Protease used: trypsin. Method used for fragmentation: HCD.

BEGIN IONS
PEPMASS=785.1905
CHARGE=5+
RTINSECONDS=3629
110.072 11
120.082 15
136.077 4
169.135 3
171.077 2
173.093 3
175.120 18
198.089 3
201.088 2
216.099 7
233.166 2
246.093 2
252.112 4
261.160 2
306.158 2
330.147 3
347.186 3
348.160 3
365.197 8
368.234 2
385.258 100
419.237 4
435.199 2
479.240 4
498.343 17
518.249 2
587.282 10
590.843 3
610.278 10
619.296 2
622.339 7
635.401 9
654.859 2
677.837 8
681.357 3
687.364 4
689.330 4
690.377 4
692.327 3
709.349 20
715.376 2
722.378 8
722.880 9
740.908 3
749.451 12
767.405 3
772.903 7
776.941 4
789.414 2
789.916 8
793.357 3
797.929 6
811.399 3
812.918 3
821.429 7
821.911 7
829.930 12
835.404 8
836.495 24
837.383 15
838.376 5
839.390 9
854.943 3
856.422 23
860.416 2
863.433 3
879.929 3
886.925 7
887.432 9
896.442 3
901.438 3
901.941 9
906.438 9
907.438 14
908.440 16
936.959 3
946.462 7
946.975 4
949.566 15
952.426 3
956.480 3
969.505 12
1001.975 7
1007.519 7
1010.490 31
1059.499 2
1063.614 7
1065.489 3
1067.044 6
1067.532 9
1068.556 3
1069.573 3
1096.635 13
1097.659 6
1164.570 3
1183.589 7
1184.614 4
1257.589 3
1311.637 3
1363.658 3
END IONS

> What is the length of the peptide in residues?
Number of residues: 34.

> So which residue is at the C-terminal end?
R, that is, arginine.

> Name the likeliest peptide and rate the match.
NLHNMVFIVDPAHETTAELMNTAEM(ox)FLSNHIPLR (near certain)

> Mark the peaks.
y1: 175.120
y3: 385.258
y4: 498.343
y5: 635.401
y6: 749.451
y8: 949.566
y9: 1096.635
y10^2: 622.339
y12^2: 722.378
y13^2: 772.903
y14^2: 829.930
b3: 365.197
b4: 479.240
b5: 610.278
b6: 709.349
b7: 856.422
b8: 969.505
b10: 1183.589
b18^2: 1010.490
b19^2: 1067.044
y3-NH3: 368.234
y12-CH4SO^2: 690.377
y13-CH4SO^2: 740.908
y14-CH4SO^2: 797.929
y15-NH3^2: 886.925
b3-H2O: 347.186
b6-NH3: 692.327
b7-NH3: 839.390
b16-H2O^2: 901.438
b16-NH3^2: 901.941
b17-H2O^2: 936.959
b18-NH3^2: 1001.975
a6: 681.357
int(TA): 173.093
int(NT-H2O): 198.089
int(AE): 201.088
int(NT): 216.099
int(FI-CO): 233.166
int(NM): 246.093
int(HN): 252.112
int(FI): 261.160
int(PAH): 306.158
int(PAHE): 435.199
imm H: 110.072
imm F: 120.082
y12^2 M+1: 722.880
y15-NH3^2 M+1: 887.432

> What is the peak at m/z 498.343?
Ion: y4. m/z: 498.343. Corresponds to the last 4 residues (IPLR), charge 1+.

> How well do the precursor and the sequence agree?
The theoretical m/z is 785.1875, which gives an error of +3.8 ppm.

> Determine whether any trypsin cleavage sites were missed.
Missed sites: 0.